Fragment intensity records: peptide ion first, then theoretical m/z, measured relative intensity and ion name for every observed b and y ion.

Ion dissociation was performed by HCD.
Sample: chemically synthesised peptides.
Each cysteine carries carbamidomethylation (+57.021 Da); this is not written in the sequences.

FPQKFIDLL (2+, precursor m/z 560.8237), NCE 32
1. 132.1019 [626] [y1]
2. 245.1284 [320] [b2]
3. 245.1860 [390] [y2]
4. 360.2129 [25] [y3]
5. 373.1870 [111] [b3]
6. 381.2209 [17] [b6^2+]
7. 438.7343 [448] [b7^2+]
8. 487.2895 [999] [y8^2+]
9. 495.2764 [115] [b8^2+]
10. 501.2820 [353] [b4]
11. 620.3654 [95] [y5]
12. 648.3504 [213] [b5]
13. 748.4603 [186] [y6]
14. 761.4344 [272] [b6]
15. 876.4614 [939] [b7]
16. 973.5717 [154] [y8]
17. 989.5455 [257] [b8]

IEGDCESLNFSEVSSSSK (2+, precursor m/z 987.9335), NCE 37
1. 147.1128 [182] [y1]
2. 234.1448 [306] [y2]
3. 243.1339 [447] [b2]
4. 300.1554 [112] [b3]
5. 321.1768 [315] [y3]
6. 408.2089 [394] [y4]
7. 415.1823 [139] [b4]
8. 495.2409 [999] [y5]
9. 594.3093 [505] [y6]
10. 723.3519 [190] [y7]
11. 791.2876 [31] [b7]
12. 810.3840 [485] [y8]
13. 957.4524 [337] [y9]
14. 1071.4952 [374] [y10]
15. 1184.5793 [136] [y11]
16. 1271.6113 [172] [y12]
17. 1400.6539 [53] [y13]

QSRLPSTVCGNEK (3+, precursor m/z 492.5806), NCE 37
1. 147.1128 [235] [y1]
2. 216.0979 [18] [b2]
3. 243.1452 [12] [b4^2+]
4. 276.1554 [138] [y2]
5. 291.6715 [46] [b5^2+]
6. 304.1288 [33] [y5^2+]
7. 335.1876 [12] [b6^2+]
8. 353.6631 [23] [y6^2+]
9. 372.1990 [115] [b3]
10. 385.7114 [17] [b7^2+]
11. 390.1983 [111] [y3]
12. 447.2198 [387] [y4]
13. 485.2831 [201] [b4]
14. 607.2504 [999] [y5]
15. 669.3679 [120] [b6]
16. 674.3379 [70] [y12^2+]
17. 706.3188 [257] [y6]
18. 770.4155 [197] [b7]
19. 807.3665 [77] [y7]
20. 869.4839 [25] [b8]
21. 894.3986 [56] [y8]

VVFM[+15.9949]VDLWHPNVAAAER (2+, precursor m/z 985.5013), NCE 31
1. 175.1190 [192] [y1]
2. 199.1441 [171] [b2]
3. 346.2125 [131] [b3]
4. 375.1987 [42] [y3]
5. 446.2358 [61] [y4]
6. 482.7516 [58] [y9^2+]
7. 493.2479 [110] [b4]
8. 517.2729 [136] [y5]
9. 616.3413 [30] [y6]
10. 707.3433 [72] [b6]
11. 730.3842 [34] [y7]
12. 820.4274 [34] [b7]
13. 827.4370 [999] [y8]
14. 964.4959 [478] [y9]
15. 1150.5752 [184] [y10]
16. 1263.6593 [94] [y11]
17. 1378.6863 [71] [y12]
18. 1477.7546 [50] [y13]

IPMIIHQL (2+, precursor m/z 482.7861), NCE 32
1. 132.1019 [49] [y1]
2. 211.1441 [124] [b2]
3. 260.1605 [161] [y2]
4. 342.1846 [254] [b3]
5. 397.2194 [562] [y3]
6. 417.2387 [18] [b7^2+]
7. 426.2440 [999] [y7^2+]
8. 455.2686 [148] [b4]
9. 510.3035 [258] [y4]
10. 568.3527 [15] [b5]
11. 623.3875 [358] [y5]
12. 705.4116 [29] [b6]
13. 754.4280 [490] [y6]
14. 833.4702 [18] [b7]
15. 851.4808 [317] [y7]

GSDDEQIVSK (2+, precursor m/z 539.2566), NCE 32
1. 145.0608 [513] [b2]
2. 147.1128 [422] [y1]
3. 234.1448 [999] [y2]
4. 260.0877 [237] [b3]
5. 333.2133 [626] [y3]
6. 375.1147 [110] [b4]
7. 446.2973 [229] [y4]
8. 467.2298 [80] [y8^2+]
9. 504.1573 [90] [b5]
10. 510.7458 [94] [y9^2+]
11. 574.3559 [375] [y5]
12. 703.3985 [363] [y6]
13. 745.2999 [93] [b7]
14. 818.4254 [598] [y7]
15. 933.4524 [689] [y8]

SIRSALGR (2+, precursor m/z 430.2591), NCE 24
1. 175.1190 [656] [y1]
2. 201.1234 [368] [b2]
3. 232.1404 [120] [y2]
4. 330.2010 [192] [y6^2+]
5. 345.2245 [157] [y3]
6. 357.2245 [347] [b3]
7. 386.7430 [107] [y7^2+]
8. 416.2616 [192] [y4]
9. 444.2565 [72] [b4]
10. 503.2936 [999] [y5]
11. 515.2936 [183] [b5]
12. 628.3777 [587] [b6]
13. 685.3992 [811] [b7]

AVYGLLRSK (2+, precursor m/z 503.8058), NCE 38
1. 147.1128 [129] [y1]
2. 171.1128 [196] [b2]
3. 234.1448 [45] [y2]
4. 308.7107 [23] [y5^2+]
5. 334.1761 [89] [b3]
6. 337.2214 [43] [y6^2+]
7. 390.2459 [64] [y3]
8. 391.1976 [19] [b4]
9. 418.7531 [142] [y7^2+]
10. 503.3300 [216] [y4]
11. 616.4141 [165] [y5]
12. 673.4355 [962] [y6]
13. 836.4988 [999] [y7]
14. 935.5673 [21] [y8]

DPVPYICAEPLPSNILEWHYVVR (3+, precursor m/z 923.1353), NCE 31
1. 175.1190 [225] [y1]
2. 213.0870 [724] [b2]
3. 274.1874 [103] [y2]
4. 312.1554 [462] [b3]
5. 337.1927 [57] [y5^2+]
6. 373.2558 [172] [y3]
7. 409.2082 [89] [b4]
8. 430.2323 [41] [y6^2+]
9. 494.7536 [37] [y7^2+]
10. 536.3191 [336] [y4]
11. 551.2957 [107] [y8^2+]
12. 572.2715 [119] [b5]
13. 607.8376 [22] [y9^2+]
14. 664.8591 [49] [y10^2+]
15. 673.3780 [434] [y5]
16. 685.3555 [155] [b6]
17. 708.3751 [28] [y11^2+]
18. 756.9016 [999] [y12^2+]
19. 813.4435 [87] [y13^2+]
20. 845.3862 [40] [b7]
21. 859.4573 [594] [y6]
22. 861.9699 [579] [y14^2+]
23. 916.4233 [110] [b8]
24. 926.4912 [71] [y15^2+]
25. 962.0098 [66] [y16^2+]
26. 988.4999 [548] [y7]
27. 1042.0251 [167] [y17^2+]
28. 1045.4659 [178] [b9]
29. 1098.5671 [107] [y18^2+]
30. 1101.5840 [683] [y8]
31. 1180.0988 [38] [y19^2+]
32. 1214.6681 [139] [y9]
33. 1228.6252 [239] [y20^2+]
34. 1255.6028 [73] [b11]
35. 1328.7109 [116] [y10]
36. 1415.7430 [113] [y11]
37. 1512.7958 [847] [y12]
38. 1625.8799 [42] [y13]
39. 1722.9326 [490] [y14]
40. 1851.9752 [46] [y15]
41. 1923.0123 [43] [y16]